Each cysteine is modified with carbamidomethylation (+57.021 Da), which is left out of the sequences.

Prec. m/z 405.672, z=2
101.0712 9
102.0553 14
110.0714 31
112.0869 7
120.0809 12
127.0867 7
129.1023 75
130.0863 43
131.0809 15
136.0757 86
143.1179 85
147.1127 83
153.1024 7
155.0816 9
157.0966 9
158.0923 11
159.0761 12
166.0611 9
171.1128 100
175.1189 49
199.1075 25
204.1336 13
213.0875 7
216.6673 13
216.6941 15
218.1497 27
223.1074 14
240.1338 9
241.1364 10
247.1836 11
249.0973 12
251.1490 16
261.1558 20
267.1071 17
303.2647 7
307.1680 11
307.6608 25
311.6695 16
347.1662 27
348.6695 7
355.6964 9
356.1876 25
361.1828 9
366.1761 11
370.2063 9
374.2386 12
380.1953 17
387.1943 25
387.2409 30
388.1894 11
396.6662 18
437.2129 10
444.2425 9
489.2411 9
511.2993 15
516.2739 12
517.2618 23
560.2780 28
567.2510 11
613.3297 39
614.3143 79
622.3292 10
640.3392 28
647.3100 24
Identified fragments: 175.1189 = y1; 347.1662 = y3; 567.2510 = y5; 158.0923 = y1-NH3; 101.0712 = a1; 396.6662 = p-H2O^2+; 112.0869 = imm. R-NH3; 136.0757 = imm. Y
Peptide matches:
1. QDGYGDR (prob. 90%)
Modifications: none; Calculated monoisotopic mass: 809.3304 Da; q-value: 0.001; Measured neutral mass: 809.329 Da; Order taken from the database: Q1-D2, G3-Y4, G5-D6
Further peaks fit a co-eluting peptide: AVEHINK [z=2] - 147.1127 = y1; 171.1128 = b2; 261.1558 = y2; 374.2386 = y3; 437.2129 = b4; 511.2993 = y4; 640.3392 = y5

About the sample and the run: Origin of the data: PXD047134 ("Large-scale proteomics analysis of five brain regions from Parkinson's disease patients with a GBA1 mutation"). Species sampled: Homo sapiens. enzyme=trypsin. Instrument and fragmentation method: Q Exactive HF, HCD.